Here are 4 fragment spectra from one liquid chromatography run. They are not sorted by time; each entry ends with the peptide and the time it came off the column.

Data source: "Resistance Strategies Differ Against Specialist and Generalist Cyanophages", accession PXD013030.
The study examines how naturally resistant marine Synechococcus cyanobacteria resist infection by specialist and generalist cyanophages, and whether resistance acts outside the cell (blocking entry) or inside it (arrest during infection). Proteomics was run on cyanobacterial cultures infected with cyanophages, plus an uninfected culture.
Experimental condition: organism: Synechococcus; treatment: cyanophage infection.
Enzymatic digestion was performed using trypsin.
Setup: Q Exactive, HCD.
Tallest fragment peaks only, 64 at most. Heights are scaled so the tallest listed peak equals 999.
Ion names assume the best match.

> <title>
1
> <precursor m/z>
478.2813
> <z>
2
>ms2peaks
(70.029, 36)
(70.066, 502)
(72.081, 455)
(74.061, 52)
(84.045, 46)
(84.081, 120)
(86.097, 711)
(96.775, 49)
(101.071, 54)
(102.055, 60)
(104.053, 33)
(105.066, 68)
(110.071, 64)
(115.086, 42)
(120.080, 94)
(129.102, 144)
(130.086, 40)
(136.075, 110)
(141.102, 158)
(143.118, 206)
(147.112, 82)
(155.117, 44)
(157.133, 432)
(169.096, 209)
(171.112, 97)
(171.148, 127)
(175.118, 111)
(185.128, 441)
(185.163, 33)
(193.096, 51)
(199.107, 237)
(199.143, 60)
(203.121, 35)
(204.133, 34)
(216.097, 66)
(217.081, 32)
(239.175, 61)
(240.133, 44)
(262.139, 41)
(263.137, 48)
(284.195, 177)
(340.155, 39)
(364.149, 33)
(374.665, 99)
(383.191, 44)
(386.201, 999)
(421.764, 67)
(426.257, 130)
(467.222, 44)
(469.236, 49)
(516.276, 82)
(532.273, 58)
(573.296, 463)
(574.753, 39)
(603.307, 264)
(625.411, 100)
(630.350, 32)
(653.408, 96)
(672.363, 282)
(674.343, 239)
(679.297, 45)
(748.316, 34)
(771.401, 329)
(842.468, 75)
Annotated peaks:
147.112,y(1) +K
204.133,y(2) +G
516.276,y(6)
573.296,y(7) +G
672.363,y(8) +V
842.468,y(10) +AV
185.128,b(2) +LA
284.195,b(3) +V
129.102,y(1)-H2O
130.086,y(1)-NH3
157.133,a(2)
143.118,int(AV-CO)
171.112,int(AV)
171.148,int(VV-CO)
199.143,int(VV)
216.097,int(SGA)
70.066,Imm-P
72.081,Imm-V
84.081,Imm-K-NH3
86.097,Imm-L/I
Best hit: LAVVGPSGAGK
Posterior probability: 99%
Alternatives: n/a
Eluted at 83.0 min

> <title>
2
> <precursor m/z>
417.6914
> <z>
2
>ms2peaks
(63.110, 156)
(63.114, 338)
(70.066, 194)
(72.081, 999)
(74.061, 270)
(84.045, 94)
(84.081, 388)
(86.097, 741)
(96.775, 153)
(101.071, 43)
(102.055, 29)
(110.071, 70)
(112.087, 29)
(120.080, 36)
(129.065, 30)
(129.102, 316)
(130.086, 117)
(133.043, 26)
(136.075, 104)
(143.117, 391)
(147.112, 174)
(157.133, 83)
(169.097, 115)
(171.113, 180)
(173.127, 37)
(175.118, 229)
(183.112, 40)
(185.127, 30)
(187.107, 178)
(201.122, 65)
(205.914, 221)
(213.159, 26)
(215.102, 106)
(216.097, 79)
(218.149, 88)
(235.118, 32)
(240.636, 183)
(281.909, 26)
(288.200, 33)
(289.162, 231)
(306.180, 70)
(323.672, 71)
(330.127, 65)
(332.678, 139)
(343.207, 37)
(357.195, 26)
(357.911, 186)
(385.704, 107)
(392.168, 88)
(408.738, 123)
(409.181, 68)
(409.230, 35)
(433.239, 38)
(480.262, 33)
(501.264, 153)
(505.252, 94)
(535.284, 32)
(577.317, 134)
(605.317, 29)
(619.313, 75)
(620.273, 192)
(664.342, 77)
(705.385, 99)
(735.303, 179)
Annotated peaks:
175.118,y(1) +R
392.168,y(3) +C(cam)G
505.252,y(4) +L
620.273,y(5) +D
735.303,y(6) +D
215.102,b(2) +VD
330.127,b(3) +D
187.107,a(2)
409.181,parent-NH3++
72.081,Imm-V
86.097,Imm-L/I
112.087,Imm-R-NH3
133.043,Imm-C(cam)
Best hit: VDDLC(cam)GR
Posterior probability: 99%
Alternatives: n/a
Eluted at 61.5 min

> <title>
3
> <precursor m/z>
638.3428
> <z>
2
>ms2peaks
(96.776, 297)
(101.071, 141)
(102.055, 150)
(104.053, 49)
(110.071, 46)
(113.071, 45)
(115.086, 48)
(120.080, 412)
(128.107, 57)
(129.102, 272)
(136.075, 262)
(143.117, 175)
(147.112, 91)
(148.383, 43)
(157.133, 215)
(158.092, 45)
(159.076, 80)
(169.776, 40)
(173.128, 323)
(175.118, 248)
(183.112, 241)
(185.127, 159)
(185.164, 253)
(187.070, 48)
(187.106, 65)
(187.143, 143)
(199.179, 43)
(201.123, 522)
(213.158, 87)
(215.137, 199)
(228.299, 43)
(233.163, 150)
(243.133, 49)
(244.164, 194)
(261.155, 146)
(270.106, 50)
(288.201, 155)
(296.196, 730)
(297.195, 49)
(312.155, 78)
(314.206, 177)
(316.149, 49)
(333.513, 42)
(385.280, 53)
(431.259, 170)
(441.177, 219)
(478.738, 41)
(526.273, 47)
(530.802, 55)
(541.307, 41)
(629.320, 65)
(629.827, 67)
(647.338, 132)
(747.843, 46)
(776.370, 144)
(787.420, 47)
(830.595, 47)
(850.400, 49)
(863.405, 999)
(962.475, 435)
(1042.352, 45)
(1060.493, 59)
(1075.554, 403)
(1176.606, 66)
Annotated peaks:
147.112,y(1) +K
261.155,y(2) +N
431.259,y(4) +GL
647.338,y(6) +SE
776.370,y(7) +E
863.405,y(8) +S
962.475,y(9) +V
1075.554,y(10) +L
1176.606,y(11) +T
201.123,b(2) +VT
314.206,b(3) +L
129.102,y(1)-H2O
629.320,y(6)-H2O
183.112,b(2)-H2O
296.196,b(3)-H2O
173.128,a(2)
629.827,parent-NH3++
159.076,int(EG-CO)
185.164,int(LV-CO)
187.070,int(EG)
187.106,int(VS)
187.143,int(TL-CO)
213.158,int(LV)
215.137,int(TL)
316.149,int(VSE)
102.055,Imm-E
Best hit: VTLVSESEGLNK
Posterior probability: 99%
Alternatives: n/a
Eluted at 224.6 min

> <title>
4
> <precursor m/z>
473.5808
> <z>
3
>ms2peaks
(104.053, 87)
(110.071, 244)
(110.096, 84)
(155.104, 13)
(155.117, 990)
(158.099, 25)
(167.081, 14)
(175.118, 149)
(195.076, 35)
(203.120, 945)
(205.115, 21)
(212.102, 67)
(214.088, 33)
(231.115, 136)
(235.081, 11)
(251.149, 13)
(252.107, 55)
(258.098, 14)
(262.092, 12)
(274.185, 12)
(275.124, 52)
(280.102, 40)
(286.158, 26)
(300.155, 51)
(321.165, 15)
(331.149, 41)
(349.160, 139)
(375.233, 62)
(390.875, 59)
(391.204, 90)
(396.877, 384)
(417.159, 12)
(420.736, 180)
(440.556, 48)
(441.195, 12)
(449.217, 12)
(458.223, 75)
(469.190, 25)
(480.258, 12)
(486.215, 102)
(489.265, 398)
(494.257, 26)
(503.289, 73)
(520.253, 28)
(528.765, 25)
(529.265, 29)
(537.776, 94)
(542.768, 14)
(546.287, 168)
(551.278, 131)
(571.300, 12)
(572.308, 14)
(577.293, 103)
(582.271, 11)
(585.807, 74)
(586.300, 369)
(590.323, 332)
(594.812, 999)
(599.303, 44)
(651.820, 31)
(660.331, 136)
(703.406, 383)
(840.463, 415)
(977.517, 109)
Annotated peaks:
175.118,y(1) +R
274.185,y(2) +V
375.233,y(3) +T
503.289,y(4) +Q
590.323,y(5) +S
703.406,y(6) +L
840.463,y(7) +H
420.736,y(7)++
977.517,y(8) +H
489.265,y(8)++
546.287,y(9)++ +N
594.812,y(10)++ +P
396.877,y(10)+++
660.331,y(11)++ +M
440.556,y(11)+++
231.115,b(2) +VM
572.308,y(5)-H2O
480.258,y(8)-H2O++
537.776,y(9)-NH3++
585.807,y(10)-H2O++
586.300,y(10)-NH3++
651.820,y(11)-NH3++
203.120,a(2)
212.102,int(PN)
251.149,int(HL)
252.107,int(NH)
275.124,int(HH)
349.160,int(PNH)
486.215,int(PNHH)
599.303,int(PNHHL)
104.053,Imm-M
110.071,Imm-H
Best hit: VMPNHHLSQTVR
Posterior probability: 99%
Alternatives: n/a
Eluted at 63.1 min